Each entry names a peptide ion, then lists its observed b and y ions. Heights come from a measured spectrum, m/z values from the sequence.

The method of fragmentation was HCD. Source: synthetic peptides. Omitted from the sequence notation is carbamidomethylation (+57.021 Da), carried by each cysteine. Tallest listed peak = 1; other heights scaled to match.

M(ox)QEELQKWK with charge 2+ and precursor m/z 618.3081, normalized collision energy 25
(147.113, 0.444)(y_1) (276.101, 0.667)(b_2) (333.192, 0.778)(y_2) (405.144, 0.333)(b_3) (461.287, 0.389)(y_3) (534.186, 0.333)(b_4) (544.790, 0.111)(y_8 2+) (545.255, 0.111)(b_8 2+) (589.346, 0.278)(y_4) (647.271, 0.278)(b_5)
(702.430, 0.333)(y_5) (775.329, 0.278)(b_6) (831.472, 0.500)(y_6) (903.424, 0.167)(b_7) (960.515, 1.000)(y_7) (1088.573, 0.111)(y_8) (1089.503, 0.333)(b_8)

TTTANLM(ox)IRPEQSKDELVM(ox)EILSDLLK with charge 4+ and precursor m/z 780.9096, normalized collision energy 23
(147.113, 0.026)(y_1) (203.103, 0.447)(b_2) (539.297, 0.026)(y_9 2+) (575.340, 0.053)(y_5) (688.424, 0.079)(y_6) (753.735, 0.053)(y_19 3+) (767.408, 0.053)(y_13 2+) (774.044, 0.026)(b_20 3+) (791.430, 0.105)(y_20 3+) (801.508, 0.026)(y_7)
(840.441, 0.105)(y_21 3+) (878.136, 0.105)(y_22 3+) (916.150, 0.290)(y_23 3+) (930.551, 0.026)(y_8) (939.829, 0.290)(y_24 3+) (973.512, 1.000)(y_25 3+) (1052.048, 0.053)(y_18 2+) (1077.586, 0.053)(y_9)

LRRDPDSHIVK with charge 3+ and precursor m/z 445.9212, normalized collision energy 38
(147.113, 0.360)(y_1) (213.650, 0.116)(b_3 2+) (246.181, 0.128)(y_2) (270.192, 0.035)(b_2) (271.164, 0.604)(b_4 2+) (319.690, 0.012)(b_5 2+) (359.265, 0.035)(y_3) (377.204, 0.640)(b_6 2+) (420.720, 0.256)(b_7 2+) (426.294, 0.035)(b_3)
(489.249, 1.000)(b_8 2+) (541.320, 0.128)(b_4) (545.791, 0.140)(b_9 2+) (583.356, 0.012)(y_5) (595.325, 0.012)(b_10 2+) (753.400, 0.070)(b_6) (795.436, 0.047)(y_7) (840.432, 0.035)(b_7) (977.491, 0.047)(b_8)

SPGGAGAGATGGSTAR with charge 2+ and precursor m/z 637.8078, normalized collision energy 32
(175.119, 0.070)(y_1) (185.092, 0.220)(b_2) (242.114, 0.170)(b_3) (246.156, 0.030)(y_2) (299.135, 0.220)(b_4) (347.204, 0.020)(y_3) (370.172, 0.270)(b_5) (427.194, 0.080)(b_6) (434.236, 0.020)(y_4) (488.744, 0.010)(y_12 2+)
(491.257, 0.060)(y_5) (498.231, 0.130)(b_7) (517.255, 0.020)(y_13 2+) (545.765, 0.030)(y_14 2+) (548.279, 0.240)(y_6) (555.252, 0.030)(b_8) (594.292, 0.710)(y_15 2+) (626.289, 0.050)(b_9) (649.326, 0.400)(y_7) (720.363, 0.220)(y_8)
(727.337, 0.020)(b_10) (777.385, 1.000)(y_9) (848.422, 0.340)(y_10) (905.444, 0.980)(y_11) (976.481, 0.260)(y_12) (1033.502, 0.240)(y_13) (1090.524, 0.510)(y_14) (1187.576, 0.010)(y_15)

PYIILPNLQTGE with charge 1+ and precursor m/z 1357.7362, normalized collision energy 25
(261.123, 0.060)(b_2) (374.207, 0.170)(b_3) (434.188, 0.030)(y_4) (487.292, 0.300)(b_4) (547.272, 0.030)(y_5) (600.376, 0.250)(b_5) (697.428, 0.040)(b_6) (758.368, 1.000)(y_7) (811.471, 0.050)(b_7) (871.452, 0.210)(y_8)
(924.555, 0.100)(b_8) (984.536, 0.040)(y_9) (1052.614, 0.070)(b_9) (1097.620, 0.010)(y_10) (1153.662, 0.050)(b_10) (1210.683, 0.020)(b_11)

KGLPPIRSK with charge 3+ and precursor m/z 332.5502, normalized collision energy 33
(147.113, 0.040)(y_1) (186.124, 0.030)(b_2) (234.145, 0.030)(y_2) (299.208, 0.180)(b_3) (300.695, 0.220)(y_5 2+) (349.221, 0.420)(y_6 2+) (390.246, 0.130)(y_3) (396.261, 0.080)(b_4) (503.330, 0.240)(y_4) (600.383, 1.000)(y_5)
(697.436, 0.320)(y_6)

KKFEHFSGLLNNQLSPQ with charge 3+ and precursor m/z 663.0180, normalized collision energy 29
(129.102, 0.220)(b_2 2+) (147.076, 0.440)(y_1) (244.129, 1.000)(y_2) (331.161, 0.130)(y_3) (481.248, 0.020)(b_8 2+) (537.790, 0.040)(b_9 2+) (594.332, 0.040)(b_10 2+) (651.354, 0.060)(b_11 2+) (670.367, 0.030)(b_5) (708.375, 0.060)(b_12 2+)
(772.404, 0.160)(b_13 2+) (817.436, 0.020)(b_6) (828.946, 0.110)(b_14 2+) (872.462, 0.290)(b_15 2+) (920.989, 0.030)(b_16 2+) (1074.573, 0.020)(b_9) (1187.657, 0.020)(b_10)

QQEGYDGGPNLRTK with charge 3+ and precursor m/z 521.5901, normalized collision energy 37
(147.113, 0.190)(y_1) (248.160, 0.160)(y_2) (257.124, 0.080)(b_2) (259.176, 0.020)(y_4 2+) (364.724, 0.950)(y_6 2+) (393.235, 0.510)(y_7 2+) (404.262, 0.410)(y_3) (421.746, 0.970)(y_8 2+) (443.188, 0.020)(b_4) (479.259, 0.630)(y_9 2+)
(517.346, 0.480)(y_4) (560.791, 0.170)(y_10 2+) (589.302, 0.350)(y_11 2+) (606.252, 0.070)(b_5) (631.389, 0.800)(y_5) (653.823, 0.180)(y_12 2+) (708.829, 0.040)(b_13 2+) (728.441, 1.000)(y_6) (785.463, 0.440)(y_7) (842.484, 0.880)(y_8)
(957.511, 0.510)(y_9) (1120.575, 0.020)(y_10) (1177.596, 0.040)(y_11)

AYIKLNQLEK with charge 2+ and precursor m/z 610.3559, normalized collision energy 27
(147.113, 0.310)(y_1) (235.108, 0.860)(b_2) (276.155, 0.210)(y_2) (348.192, 0.220)(b_3) (389.239, 0.100)(y_3) (416.240, 0.060)(b_7 2+) (436.764, 0.360)(y_7 2+) (472.782, 0.030)(b_8 2+) (476.287, 0.050)(b_4) (493.306, 0.960)(y_8 2+)
(517.298, 0.070)(y_4) (574.837, 0.340)(y_9 2+) (589.371, 0.170)(b_5) (631.341, 0.400)(y_5) (703.414, 0.070)(b_6) (744.425, 0.950)(y_6) (831.472, 0.170)(b_7) (872.520, 1.000)(y_7) (944.556, 0.130)(b_8) (985.604, 0.480)(y_8)
(1073.599, 0.170)(b_9)